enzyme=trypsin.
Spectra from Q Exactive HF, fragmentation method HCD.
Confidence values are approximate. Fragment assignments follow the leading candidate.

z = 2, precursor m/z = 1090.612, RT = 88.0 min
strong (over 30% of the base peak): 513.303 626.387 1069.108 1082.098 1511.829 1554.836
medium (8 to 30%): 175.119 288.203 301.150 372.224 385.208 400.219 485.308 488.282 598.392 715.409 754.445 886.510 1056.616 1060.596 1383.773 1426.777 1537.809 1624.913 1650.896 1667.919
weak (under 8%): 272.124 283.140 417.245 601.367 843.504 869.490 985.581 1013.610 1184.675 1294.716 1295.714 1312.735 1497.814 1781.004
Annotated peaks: y1 +R = 175.119; y2 +L = 288.203; y3 +E = 417.245; y4 +A = 488.282; y5 +I = 601.367; y6 +N = 715.409; y7 +K[+43.0058] = 886.510; y13 = 1511.829; y15 +VG = 1667.919; y16 +I = 1781.004; b3 +KGD = 301.150; b4 +V = 400.219; b5 +I = 513.303; b13 = 1294.716; y7-NH3 = 869.490; y15-NH3 = 1650.896; b3-H2O = 283.140; a4 = 372.224; a5 = 485.308; parent-NH3^2 = 1082.098; int. GDV = 272.124; int. GDVI = 385.208; b13 iso1 = 1295.714
Suggested sequence: KGDVIVGANQQAIK[+43.0058]NIAELR
Certainty: high, 85%
Next best: something else (very low, 15%)
Molecular formula: C93H162N30O30
Observed mass: 2179.209 Da
Residues the ladder does not order: K1-D3, V6-G7, A8-I13